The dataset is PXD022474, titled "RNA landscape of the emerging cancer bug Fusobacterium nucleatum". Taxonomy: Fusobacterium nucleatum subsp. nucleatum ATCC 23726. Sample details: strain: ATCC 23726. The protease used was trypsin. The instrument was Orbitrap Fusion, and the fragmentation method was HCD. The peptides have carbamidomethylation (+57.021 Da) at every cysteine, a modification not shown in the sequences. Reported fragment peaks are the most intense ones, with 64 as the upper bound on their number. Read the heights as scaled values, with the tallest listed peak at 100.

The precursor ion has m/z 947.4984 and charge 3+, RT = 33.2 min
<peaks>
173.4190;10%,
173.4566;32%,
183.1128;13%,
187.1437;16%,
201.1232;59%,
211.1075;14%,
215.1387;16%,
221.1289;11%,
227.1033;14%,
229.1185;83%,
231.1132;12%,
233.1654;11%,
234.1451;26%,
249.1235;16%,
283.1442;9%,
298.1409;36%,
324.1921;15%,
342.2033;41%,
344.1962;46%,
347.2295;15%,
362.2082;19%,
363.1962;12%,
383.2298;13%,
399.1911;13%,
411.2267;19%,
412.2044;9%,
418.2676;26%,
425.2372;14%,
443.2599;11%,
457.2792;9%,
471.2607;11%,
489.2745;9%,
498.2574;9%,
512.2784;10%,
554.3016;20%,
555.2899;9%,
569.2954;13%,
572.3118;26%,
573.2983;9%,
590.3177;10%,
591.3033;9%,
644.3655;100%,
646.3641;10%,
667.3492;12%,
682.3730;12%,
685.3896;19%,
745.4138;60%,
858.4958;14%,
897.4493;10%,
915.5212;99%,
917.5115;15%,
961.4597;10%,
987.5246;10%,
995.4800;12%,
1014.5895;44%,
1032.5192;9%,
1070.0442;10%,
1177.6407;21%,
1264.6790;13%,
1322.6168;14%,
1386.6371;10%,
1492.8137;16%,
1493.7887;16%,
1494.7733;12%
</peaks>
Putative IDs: {"EVLFTILNDKQM(+15.99)QSYVGITPEAISK": "99%"}
Mods: oxidation on M12
Error: +2.0 ppm
Explained intensity: 71%
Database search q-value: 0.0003
Precursor neutral mass: 2839.473 Da
Fragment assignments:
<peaks>
173.4190;10% unassigned,
173.4566;32% unassigned,
183.1128;13% unassigned,
187.1437;16% internal TI-CO,
201.1232;59% a2,
211.1075;14% b2-H2O,
215.1387;16% internal TI,
221.1289;11% internal FT-CO,
227.1033;14% internal PE,
229.1185;83% b2,
231.1132;12% internal FT-H2O,
233.1654;11% unassigned,
234.1451;26% y2,
249.1235;16% internal FT,
283.1442;9% unassigned,
298.1409;36% internal PEA,
324.1921;15% b3-H2O,
342.2033;41% b3,
344.1962;46% internal LFT-H2O,
347.2295;15% y3,
362.2082;19% internal LFT,
363.1962;12% unassigned,
383.2298;13% unassigned,
399.1911;13% internal TPEA,
411.2267;19% internal PEAI,
412.2044;9% unassigned,
418.2676;26% y4,
425.2372;14% unassigned,
443.2599;11% unassigned,
457.2792;9% unassigned,
471.2607;11% b4-H2O,
489.2745;9% b4,
498.2574;9% internal PEAIS,
512.2784;10% unassigned,
554.3016;20% unassigned,
555.2899;9% unassigned,
569.2954;13% unassigned,
572.3118;26% b5-H2O,
573.2983;9% unassigned,
590.3177;10% b5,
591.3033;9% unassigned,
644.3655;100% y6,
646.3641;10% unassigned,
667.3492;12% unassigned,
682.3730;12% unassigned,
685.3896;19% b6-H2O,
745.4138;60% y7,
858.4958;14% y8,
897.4493;10% unassigned,
915.5212;99% y9,
917.5115;15% unassigned,
961.4597;10% unassigned,
987.5246;10% unassigned,
995.4800;12% unassigned,
1014.5895;44% y10,
1032.5192;9% unassigned,
1070.0442;10% unassigned,
1177.6407;21% y11,
1264.6790;13% y12,
1322.6168;14% unassigned,
1386.6371;10% unassigned,
1492.8137;16% unassigned,
1493.7887;16% unassigned,
1494.7733;12% unassigned
</peaks>